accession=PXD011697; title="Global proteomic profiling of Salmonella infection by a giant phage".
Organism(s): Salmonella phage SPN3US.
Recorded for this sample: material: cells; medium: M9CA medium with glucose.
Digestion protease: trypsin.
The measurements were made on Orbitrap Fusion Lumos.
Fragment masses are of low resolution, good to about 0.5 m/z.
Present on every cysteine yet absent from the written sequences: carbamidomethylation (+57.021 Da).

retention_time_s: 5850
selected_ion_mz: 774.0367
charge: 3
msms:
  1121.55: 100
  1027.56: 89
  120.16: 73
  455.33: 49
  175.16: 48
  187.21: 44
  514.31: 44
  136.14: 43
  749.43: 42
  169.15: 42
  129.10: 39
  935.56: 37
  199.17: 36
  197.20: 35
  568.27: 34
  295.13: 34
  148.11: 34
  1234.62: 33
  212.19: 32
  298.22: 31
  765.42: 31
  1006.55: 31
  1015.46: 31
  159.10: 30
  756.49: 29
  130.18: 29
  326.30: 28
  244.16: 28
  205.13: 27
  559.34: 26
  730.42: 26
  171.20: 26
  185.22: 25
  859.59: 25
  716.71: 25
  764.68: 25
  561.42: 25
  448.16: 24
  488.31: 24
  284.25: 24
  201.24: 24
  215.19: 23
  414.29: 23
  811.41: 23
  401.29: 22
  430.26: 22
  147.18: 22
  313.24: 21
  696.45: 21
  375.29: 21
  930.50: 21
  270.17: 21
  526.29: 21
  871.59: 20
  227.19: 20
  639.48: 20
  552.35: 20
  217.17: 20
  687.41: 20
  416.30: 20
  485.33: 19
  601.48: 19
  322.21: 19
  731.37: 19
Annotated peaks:
148.11: y1
205.13: y2
448.16: y4
1015.46: y9
129.10: b2++
485.33: b4
1121.55: b9
1234.62: b10
430.26: y4-H2O
871.59: b15-H2O++
730.42: a6
561.42: y5 or b9++
120.16: immonium F
159.10: immonium W
Candidates:
* QKLDSWFSELAPVEEIQDGE (confidence 99%)
Molecular formula: C103H154N24O37 | Calculated mass: 2319.0907 Da | Error: -1.0 ppm | Matched intensity: 26% | Observed mass: 2319.088 Da